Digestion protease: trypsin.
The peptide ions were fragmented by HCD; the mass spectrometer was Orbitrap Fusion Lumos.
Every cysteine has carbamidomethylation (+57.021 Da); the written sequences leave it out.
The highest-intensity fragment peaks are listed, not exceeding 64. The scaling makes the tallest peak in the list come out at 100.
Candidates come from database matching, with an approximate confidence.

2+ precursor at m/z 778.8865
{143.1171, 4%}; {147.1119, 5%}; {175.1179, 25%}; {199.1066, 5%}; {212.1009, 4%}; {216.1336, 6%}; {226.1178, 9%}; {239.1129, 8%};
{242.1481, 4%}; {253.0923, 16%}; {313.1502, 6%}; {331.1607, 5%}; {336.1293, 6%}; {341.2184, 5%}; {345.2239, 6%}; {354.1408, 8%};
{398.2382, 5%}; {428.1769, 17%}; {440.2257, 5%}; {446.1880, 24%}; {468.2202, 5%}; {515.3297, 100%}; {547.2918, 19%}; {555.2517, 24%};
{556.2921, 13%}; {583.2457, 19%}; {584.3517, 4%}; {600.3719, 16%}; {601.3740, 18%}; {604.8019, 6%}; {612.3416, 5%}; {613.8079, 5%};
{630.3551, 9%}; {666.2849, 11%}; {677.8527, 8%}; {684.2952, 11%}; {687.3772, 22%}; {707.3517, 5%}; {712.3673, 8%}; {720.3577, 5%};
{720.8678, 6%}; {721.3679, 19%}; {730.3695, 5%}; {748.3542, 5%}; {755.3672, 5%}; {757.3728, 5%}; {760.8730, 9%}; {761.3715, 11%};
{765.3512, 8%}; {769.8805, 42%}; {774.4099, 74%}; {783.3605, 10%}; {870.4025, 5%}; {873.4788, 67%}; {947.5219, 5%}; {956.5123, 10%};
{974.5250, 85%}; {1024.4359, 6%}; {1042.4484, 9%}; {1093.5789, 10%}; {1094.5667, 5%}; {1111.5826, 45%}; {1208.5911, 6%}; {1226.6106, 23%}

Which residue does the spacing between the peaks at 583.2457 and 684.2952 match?
The gap equals 101.0495 and corresponds to threonine (T), which has a residue mass of 101.0477.

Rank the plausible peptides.
- DSKDHTVSGN(deam)GLGIR	99%

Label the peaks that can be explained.
175.1179 (y1), 216.1336 (int. SK), 239.1129 (int. HT), 253.0923 (int. DH), 313.1502 (b3-18), 331.1607 (b3), 336.1293 (int. DHT-18), 341.2184 (int. GLGI), 345.2239 (y3), 354.1408 (int. DHT), 428.1769 (b4-18), 446.1880 (b4), 468.2202 (int. SKDH), 515.3297 (y5), 547.2918 (y11-18^2+), 555.2517 (a5), 556.2921 (y11^2+), 583.2457 (b5), 604.8019 (y12-18^2+), 613.8079 (y12^2+), 630.3551 (y6), 666.2849 (b6-18), 677.8527 (y13^2+), 684.2952 (b6), 687.3772 (y7), 712.3673 (y14-18^2+), 721.3679 (y14^2+), 755.3672 (a7), 765.3512 (b7-18), 769.8805 (parent-18^2+), 774.4099 (y8), 783.3605 (b7), 873.4788 (y9), 956.5123 (y10-18), 974.5250 (y10), 1024.4359 (b10-18), 1042.4484 (b10), 1093.5789 (y11-18), 1094.5667 (y11-17), 1111.5826 (y11), 1208.5911 (y12-18), 1226.6106 (y12)

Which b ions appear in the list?
b3, b4, b5, b6, b7 and b10.

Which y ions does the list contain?
y1, y3, y5, y6, y7, y8, y9, y10, y11, y12, y13 and y14.

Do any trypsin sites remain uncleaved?
The missed-cleavage count is 1, with no cut after K3.